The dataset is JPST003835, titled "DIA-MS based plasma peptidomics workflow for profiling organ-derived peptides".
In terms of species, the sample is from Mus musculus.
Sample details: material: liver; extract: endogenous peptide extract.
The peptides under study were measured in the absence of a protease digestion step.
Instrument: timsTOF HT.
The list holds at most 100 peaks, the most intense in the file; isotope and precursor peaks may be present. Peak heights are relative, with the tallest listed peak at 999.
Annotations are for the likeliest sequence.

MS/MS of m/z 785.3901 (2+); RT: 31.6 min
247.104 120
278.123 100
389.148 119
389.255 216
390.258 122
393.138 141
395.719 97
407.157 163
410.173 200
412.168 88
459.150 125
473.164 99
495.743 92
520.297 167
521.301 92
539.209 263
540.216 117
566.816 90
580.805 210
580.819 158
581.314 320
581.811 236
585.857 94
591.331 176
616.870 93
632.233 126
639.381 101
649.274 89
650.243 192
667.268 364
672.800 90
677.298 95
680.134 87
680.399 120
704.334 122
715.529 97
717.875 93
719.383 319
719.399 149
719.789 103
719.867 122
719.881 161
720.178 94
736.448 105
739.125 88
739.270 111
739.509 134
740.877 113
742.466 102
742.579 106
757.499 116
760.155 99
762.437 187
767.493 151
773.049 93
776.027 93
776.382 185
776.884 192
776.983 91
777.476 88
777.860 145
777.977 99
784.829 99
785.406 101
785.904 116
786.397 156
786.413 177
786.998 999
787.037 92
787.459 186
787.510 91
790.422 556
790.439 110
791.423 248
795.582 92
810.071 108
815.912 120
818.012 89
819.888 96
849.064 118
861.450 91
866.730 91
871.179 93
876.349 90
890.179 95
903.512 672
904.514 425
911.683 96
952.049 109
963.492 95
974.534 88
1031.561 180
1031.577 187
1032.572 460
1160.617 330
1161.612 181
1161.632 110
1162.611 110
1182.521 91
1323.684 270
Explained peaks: {"247.10": "y2 +NN", "410.17": "y3 +Y", "539.21": "y4 +E", "667.27": "y5 +Q", "389.26": "b3 +KLF", "520.30": "b4 +M", "591.33": "b5 +A", "719.38": "b6 +Q", "790.42": "b7 +A", "395.72": "b7++", "903.51": "b8 +L", "1031.58": "b9 +Q", "1160.62": "b10 +E", "580.81": "b10++", "1323.68": "b11 +Y", "393.14": "y3-NH3", "650.24": "y5-NH3", "762.44": "a7", "776.38": "precursor-H2O++", "389.15": "int(EYN-H2O)", "407.16": "int(EYN)", "390.26": "b3 13C", "521.30": "b4 13C", "540.22": "y4 13C", "776.88": "precursor-H2O++ 13C", "791.42": "b7 13C", "904.51": "b8 13C", "1161.61": "b10 13C", "1162.61": "b10 13C2"}
Proposed sequence: KLFMAQALQEYNN - near certain, 99%
Theoretical neutral mass: 1568.7657 Da
Error: -0.0 ppm
Intensity explained: 42%
Bond coverage: 9 of 12
Order taken from the database: K1-F3